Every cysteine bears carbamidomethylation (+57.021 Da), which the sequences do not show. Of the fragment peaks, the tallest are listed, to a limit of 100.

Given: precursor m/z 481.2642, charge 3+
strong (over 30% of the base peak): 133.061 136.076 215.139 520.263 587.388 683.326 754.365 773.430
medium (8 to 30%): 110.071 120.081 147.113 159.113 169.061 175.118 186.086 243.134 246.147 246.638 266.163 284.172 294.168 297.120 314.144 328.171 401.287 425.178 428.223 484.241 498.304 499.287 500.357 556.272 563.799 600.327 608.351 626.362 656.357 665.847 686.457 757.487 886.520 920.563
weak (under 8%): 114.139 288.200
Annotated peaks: y1 +K = 147.113 | y2 +H = 284.172 | y4 +TI = 498.304 | y5 +Q = 626.362 | y6 +F = 773.430 | y7 +L = 886.520 | y10^2+ +GQQ = 600.327 | b2 +LE = 243.134 | b5 +GQQ = 556.272 | y2-H2O = 266.163 | y5-H2O = 608.351 | a2 = 215.139 | internal-GQQ = 314.144 | imm. H = 110.071 | imm. F = 120.081
Candidate: LEGQQLFQTIHK
Chance of being right: 99%
Precursor mass error: -1.2 ppm
Source protein: Protein LSM12 (LSM12, Q3MHD2)
Taxon: Homo sapiens
Termini: one end was not made by the enzyme

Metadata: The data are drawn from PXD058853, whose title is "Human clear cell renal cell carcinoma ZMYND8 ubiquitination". In terms of species, the sample is from Homo sapiens. Conditions of this sample: strain: HEK293T; material: cell lysate immunoprecipitate; genotype: overexpression of tagged ZMYND8, ubiquitin and SPOP. The protein sample was treated with trypsin for digestion. Instrument: LTQ Orbitrap Elite. Fragment peaks have been charge-reduced to 1+ wherever their charge could be determined.